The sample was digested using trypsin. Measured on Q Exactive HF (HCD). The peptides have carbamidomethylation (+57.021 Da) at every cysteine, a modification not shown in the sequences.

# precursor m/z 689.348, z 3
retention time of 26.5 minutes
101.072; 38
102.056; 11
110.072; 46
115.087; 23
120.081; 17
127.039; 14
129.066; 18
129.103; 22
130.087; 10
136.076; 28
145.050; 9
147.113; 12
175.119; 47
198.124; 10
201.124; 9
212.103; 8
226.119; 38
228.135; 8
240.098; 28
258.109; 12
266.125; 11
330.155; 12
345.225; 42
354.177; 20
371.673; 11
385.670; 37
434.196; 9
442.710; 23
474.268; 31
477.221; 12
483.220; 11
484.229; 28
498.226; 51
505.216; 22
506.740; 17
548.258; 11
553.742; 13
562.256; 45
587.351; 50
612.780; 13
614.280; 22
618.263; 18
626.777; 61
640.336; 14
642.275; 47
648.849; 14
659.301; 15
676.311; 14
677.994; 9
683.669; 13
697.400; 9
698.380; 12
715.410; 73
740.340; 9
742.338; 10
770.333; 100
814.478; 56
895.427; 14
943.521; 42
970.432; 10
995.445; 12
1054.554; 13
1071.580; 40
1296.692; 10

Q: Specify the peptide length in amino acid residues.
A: Peptide length = 17 residues.

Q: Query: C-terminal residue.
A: Arginine (R).

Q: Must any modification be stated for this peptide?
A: Yes. Modification entry: cyclisation to pyroglutamate on the N-terminus.

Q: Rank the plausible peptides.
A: [Gln->pyro-Glu]-QQQHHQPQQEVQLEGLR (near certain)

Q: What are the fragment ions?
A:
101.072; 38 [immonium Q]
102.056; 11 [immonium E]
110.072; 46 [immonium H]
115.087; 23 [?]
120.081; 17 [?]
127.039; 14 [?]
129.066; 18 [?]
129.103; 22 [?]
130.087; 10 [?]
136.076; 28 [?]
145.050; 9 [?]
147.113; 12 [?]
175.119; 47 [y1]
198.124; 10 [QP-CO internal]
201.124; 9 [?]
212.103; 8 [a2]
226.119; 38 [QP internal]
228.135; 8 [VQ internal]
240.098; 28 [b2]
258.109; 12 [QE internal]
266.125; 11 [QH internal]
330.155; 12 [?]
345.225; 42 [y3]
354.177; 20 [QPQ internal]
371.673; 11 [?]
385.670; 37 [b6 2+]
434.196; 9 [b7 2+]
442.710; 23 [?]
474.268; 31 [y4]
477.221; 12 [a4]
483.220; 11 [PQQE internal]
484.229; 28 [?]
498.226; 51 [b8 2+]
505.216; 22 [b4]
506.740; 17 [?]
548.258; 11 [?]
553.742; 13 [b9-NH3 2+]
562.256; 45 [b9 2+]
587.351; 50 [y5]
612.780; 13 [?]
614.280; 22 [a5]
618.263; 18 [b10-NH3 2+]
626.777; 61 [b10 2+]
640.336; 14 [y11-NH3 2+]
642.275; 47 [b5]
648.849; 14 [y11 2+]
659.301; 15 [?]
676.311; 14 [b11 2+]
677.994; 9 [?]
683.669; 13 [p-NH3 3+]
697.400; 9 [y6-H2O]
698.380; 12 [y6-NH3]
715.410; 73 [y6]
740.340; 9 [b12 2+]
742.338; 10 [a6]
770.333; 100 [b6]
814.478; 56 [y7]
895.427; 14 [?]
943.521; 42 [y8]
970.432; 10 [?]
995.445; 12 [b8]
1054.554; 13 [y9-NH3]
1071.580; 40 [y9]
1296.692; 10 [y11]

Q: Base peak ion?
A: Peak m/z 770.333 -> b6: the first 6 residues (QQQHHQ), charge 1+.

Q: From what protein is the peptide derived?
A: Bifunctional inhibitor/plant lipid transfer protein/seed storage helical domain-containing protein (LOC542894, A0A3B6T7X8, Triticum aestivum), residues 225 to 241; number of other genes with the same peptide: 2.